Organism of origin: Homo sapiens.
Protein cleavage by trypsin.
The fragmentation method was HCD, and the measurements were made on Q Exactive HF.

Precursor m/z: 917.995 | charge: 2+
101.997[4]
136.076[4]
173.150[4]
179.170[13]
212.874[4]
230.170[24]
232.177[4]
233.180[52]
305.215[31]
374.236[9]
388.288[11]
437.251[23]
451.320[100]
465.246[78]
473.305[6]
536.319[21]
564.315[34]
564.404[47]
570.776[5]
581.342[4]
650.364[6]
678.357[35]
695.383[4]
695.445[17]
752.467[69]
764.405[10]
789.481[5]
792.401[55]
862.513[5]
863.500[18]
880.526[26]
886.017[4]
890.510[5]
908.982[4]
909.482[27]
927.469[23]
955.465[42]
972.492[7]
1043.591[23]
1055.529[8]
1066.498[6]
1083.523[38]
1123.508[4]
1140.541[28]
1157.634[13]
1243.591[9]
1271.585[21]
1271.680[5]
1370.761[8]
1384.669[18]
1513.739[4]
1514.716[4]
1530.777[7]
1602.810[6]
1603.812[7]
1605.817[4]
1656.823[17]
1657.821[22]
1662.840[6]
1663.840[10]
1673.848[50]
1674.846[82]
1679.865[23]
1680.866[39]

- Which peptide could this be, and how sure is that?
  {"(tmtpro)-C(cam)VNNYQGMLK(tmtpro)": "near certain"}

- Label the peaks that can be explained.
  451.32 [y1], 465.25 [b1], 752.47 [y4], 792.40 [b4], 564.40 [y2], 955.47 [b5], 1083.52 [b6], 678.36 [b3], 564.32 [b2], 305.22 [cleaved tag], 1140.54 [b7], 909.48 [p-NH3²⁺], 880.53 [y5], 437.25 [a1], 927.47 [a5], 1043.59 [y6], 1271.59 [b8], 536.32 [a2], 863.50 [y5-NH3], 1384.67 [b9], 695.45 [y3], 1157.63 [y7], 764.41 [a4], 1243.59 [a8], 1055.53 [a6], 1066.50 [b6-NH3], 650.36 [a3], 1271.68 [y8], 1123.51 [b7-NH3], 908.98 [p-H2O²⁺], 136.08 [immonium Y]

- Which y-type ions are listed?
  y1, y2, y3, y4, y5, y6, y7 and y8.

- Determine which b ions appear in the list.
  b1, b2, b3, b4, b5, b6, b7, b8 and b9.

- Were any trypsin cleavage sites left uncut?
  No missed cleavages.

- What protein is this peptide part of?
  TIP41-like protein (TIPRL, O75663), residues 75 to 84.